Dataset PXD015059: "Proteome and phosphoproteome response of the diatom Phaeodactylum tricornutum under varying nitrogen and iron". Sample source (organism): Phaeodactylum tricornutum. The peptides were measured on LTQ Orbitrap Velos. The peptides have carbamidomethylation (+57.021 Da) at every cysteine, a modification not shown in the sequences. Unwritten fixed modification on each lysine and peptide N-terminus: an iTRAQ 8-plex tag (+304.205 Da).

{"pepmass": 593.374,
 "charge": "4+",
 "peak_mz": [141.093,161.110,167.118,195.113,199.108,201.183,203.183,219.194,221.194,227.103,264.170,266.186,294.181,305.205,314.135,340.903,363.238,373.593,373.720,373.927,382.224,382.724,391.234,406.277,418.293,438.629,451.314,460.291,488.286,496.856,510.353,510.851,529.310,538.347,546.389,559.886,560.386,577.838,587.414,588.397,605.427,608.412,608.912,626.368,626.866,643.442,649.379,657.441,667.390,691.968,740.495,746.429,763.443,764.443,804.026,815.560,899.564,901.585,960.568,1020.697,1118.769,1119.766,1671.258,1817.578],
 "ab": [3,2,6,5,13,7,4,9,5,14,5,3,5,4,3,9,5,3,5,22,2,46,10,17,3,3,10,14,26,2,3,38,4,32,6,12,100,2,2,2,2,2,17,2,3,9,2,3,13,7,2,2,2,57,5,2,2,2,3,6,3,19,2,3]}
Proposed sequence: LGLKVPPPPVPESK, probability 0.99
Calculated monoisotopic mass: 2369.4814 Da; Bonds covered: 11 of 13; Residues whose order the peaks leave open: G2-L3, P9-V10
Assignments:
b5^2 560.386
y4 764.443
y4^2 382.724
b4^2 510.851
y2 538.347
int. PPPPV 488.286
b5 1119.766
b6^2 608.912
int. PE 227.103
int. PE-28 199.108
y3 667.390
y1 451.314
int. VPPP 391.234
b4 1020.697
int. LK 546.389
int. PP-28 167.118
y4-18^2 373.720
int. VPP 294.181
b10^2 804.026
int. PP 195.113
y7^2 529.310
b1 418.293
int. PES 314.135
b7^2 657.441
y9^2+i 626.866
y6 960.568
y3-18 649.379
y4-18 746.429
y9^2 626.368
y8^2 577.838
b3 588.397